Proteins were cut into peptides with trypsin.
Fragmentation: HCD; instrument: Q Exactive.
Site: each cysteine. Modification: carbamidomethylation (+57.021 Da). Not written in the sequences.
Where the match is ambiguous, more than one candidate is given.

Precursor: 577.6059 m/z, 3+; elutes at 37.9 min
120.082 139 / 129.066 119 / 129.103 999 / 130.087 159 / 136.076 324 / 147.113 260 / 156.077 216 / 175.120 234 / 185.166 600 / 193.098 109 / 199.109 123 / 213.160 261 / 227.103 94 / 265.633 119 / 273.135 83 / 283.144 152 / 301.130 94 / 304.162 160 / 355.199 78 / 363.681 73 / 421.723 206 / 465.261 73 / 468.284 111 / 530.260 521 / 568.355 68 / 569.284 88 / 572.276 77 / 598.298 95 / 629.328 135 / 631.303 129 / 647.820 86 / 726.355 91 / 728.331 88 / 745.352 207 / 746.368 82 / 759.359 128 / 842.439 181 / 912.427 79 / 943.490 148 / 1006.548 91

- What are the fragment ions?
  - y1, 175.120
- a2, 185.166
- b2, 213.160
- y4^2+, 265.633
- y2, 304.162
- y4, 530.260
- b6, 629.328
- y5, 631.303
- y6-17, 728.331
- y6, 745.352

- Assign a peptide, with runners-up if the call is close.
  VLSTNNNDQNTPEER, probability 99%

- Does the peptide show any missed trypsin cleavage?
  None.

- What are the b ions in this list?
  b2 and b6.